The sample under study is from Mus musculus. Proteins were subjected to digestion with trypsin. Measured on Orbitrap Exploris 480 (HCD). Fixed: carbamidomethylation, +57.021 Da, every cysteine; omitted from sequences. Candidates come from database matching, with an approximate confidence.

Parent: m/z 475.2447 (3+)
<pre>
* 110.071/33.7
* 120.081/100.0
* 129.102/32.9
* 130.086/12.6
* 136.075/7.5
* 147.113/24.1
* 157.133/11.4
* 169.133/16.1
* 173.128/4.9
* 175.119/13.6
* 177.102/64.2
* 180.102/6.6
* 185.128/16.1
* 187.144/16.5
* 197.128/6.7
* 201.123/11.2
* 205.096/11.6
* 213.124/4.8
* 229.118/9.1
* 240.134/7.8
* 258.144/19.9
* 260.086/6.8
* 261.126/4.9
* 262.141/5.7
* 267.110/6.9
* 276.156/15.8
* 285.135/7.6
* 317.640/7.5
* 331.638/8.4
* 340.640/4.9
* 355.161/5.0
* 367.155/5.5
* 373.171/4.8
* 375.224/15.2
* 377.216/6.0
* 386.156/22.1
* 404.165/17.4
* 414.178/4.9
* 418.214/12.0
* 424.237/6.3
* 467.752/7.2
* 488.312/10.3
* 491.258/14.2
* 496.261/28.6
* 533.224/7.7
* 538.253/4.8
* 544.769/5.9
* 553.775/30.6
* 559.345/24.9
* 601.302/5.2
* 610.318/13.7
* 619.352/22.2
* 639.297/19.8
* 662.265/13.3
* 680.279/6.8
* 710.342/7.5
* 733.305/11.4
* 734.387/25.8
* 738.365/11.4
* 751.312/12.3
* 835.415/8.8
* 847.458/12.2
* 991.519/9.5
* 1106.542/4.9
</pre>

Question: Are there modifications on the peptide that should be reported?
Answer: No, there is none to report.

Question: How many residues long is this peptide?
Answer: Residue count: 13.

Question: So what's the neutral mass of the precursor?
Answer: Computed: 1422.712 Da. Method: (m/z − 1.00728) × 3.

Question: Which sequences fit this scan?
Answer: GFLDGSLDKNTTR (secure, 99%)

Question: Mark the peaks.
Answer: 120.081 -> Imm-F, 173.128 -> internal SL-CO, 175.119 -> y_1, 177.102 -> a_2, 180.102 -> y_3-H2O++, 201.123 -> internal SL, 205.096 -> b_2, 229.118 -> internal LD, 240.134 -> internal GSL-H2O, 258.144 -> internal GSL, 260.086 -> internal DGS, 373.171 -> internal LDGS, 377.216 -> y_3, 424.237 -> y_7++, 467.752 -> y_8++, 491.258 -> y_4, 496.261 -> y_9++, 544.769 -> y_10-H2O++, 553.775 -> y_10++, 610.318 -> y_11++, 619.352 -> y_5, 734.387 -> y_6, 847.458 -> y_7, 991.519 -> y_9, 1106.542 -> y_10
Probable co-eluting peptide: EHHFEAIALVEK (3+, m/z 474.92): 147.113 -> y_1, 267.110 -> b_2, 276.156 -> y_2, 375.224 -> y_3, 404.165 -> b_3, 559.345 -> y_5, 680.279 -> b_5, 751.312 -> b_6